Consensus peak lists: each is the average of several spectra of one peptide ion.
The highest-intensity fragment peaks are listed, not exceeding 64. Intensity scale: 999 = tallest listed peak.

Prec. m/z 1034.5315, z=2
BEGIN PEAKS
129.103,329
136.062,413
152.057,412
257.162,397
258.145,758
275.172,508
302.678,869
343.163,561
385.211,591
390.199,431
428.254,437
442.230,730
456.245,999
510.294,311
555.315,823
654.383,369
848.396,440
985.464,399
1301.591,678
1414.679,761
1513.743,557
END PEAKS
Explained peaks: [(275.172, "y2 +QK"), (390.199, "y3 +D"), (848.396, "y7"), (985.464, "y8 +H"), (1301.591, "y11 +STQ"), (1414.679, "y12 +L"), (1513.743, "y13 +V"), (385.211, "b4"), (456.245, "b5 +A"), (555.315, "b6 +V"), (654.383, "b7 +V"), (257.162, "y2-H2O"), (258.145, "y2-NH3"), (129.103, "a2"), (428.254, "a5")]
Likeliest peptide: VGIDAVVLSTQHSEEIDQK [high, 99%]
Molecular formula: C88H146N24O33
Bonds covered: 9 of 18
Protein match: S-adenosylmethionine synthase (metK, P0A817)
Residues the ladder does not order: V1-D4, S9-Q11, S13-I16, Q18-K19

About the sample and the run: Sampled organism(s): Escherichia coli. Which fragmentation method? HCD.